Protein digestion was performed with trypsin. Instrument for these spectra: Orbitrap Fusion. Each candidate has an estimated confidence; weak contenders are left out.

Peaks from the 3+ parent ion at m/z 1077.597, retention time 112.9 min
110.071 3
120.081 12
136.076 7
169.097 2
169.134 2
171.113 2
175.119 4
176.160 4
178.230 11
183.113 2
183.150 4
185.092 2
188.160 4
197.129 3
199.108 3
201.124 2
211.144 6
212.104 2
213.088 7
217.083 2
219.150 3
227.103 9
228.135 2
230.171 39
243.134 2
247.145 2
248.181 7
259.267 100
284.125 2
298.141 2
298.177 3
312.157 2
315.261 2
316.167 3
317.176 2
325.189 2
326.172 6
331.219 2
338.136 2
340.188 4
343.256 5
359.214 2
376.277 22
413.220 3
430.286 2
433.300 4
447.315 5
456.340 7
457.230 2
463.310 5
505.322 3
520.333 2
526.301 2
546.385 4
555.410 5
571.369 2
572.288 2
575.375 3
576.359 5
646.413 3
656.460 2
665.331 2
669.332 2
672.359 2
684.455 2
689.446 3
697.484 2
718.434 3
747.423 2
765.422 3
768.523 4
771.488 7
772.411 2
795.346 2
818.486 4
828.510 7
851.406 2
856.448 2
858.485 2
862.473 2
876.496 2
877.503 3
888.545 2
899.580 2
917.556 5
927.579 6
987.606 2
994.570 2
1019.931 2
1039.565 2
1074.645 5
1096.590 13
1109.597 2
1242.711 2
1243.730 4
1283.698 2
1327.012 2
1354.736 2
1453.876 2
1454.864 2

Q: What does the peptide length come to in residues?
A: Peptide length = 26 residues.

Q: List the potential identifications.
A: (+229.16)-LIVTDGVFSM(+15.99)DGNIAPLPDIVELAEK(+229.16) (0.99)

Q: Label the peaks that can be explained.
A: 376.28 y1 +K(+229.16) | 505.32 y2 +E | 576.36 y3 +A | 689.45 y4 +L | 818.49 y5 +E | 917.56 y6 +V | 1242.71 y9 +PDI | 343.26 b1 +(+229.16)-L | 456.34 b2 +I | 555.41 b3 +V | 656.46 b4 +T | 771.49 b5 +D | 828.51 b6 +G | 927.58 b7 +V | 1074.65 b8 +F | 315.26 a1 | 899.58 a7 | 326.17 internal LPD | 457.23 internal DIVE | 120.08 imm(F) | 230.17 tag ion

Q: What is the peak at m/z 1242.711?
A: m/z 1242.711 corresponds to y9, i.e. the last 9 residues (PDIVELAEK), charge 1+.

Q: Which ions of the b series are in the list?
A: b1, b2, b3, b4, b5, b6, b7 and b8.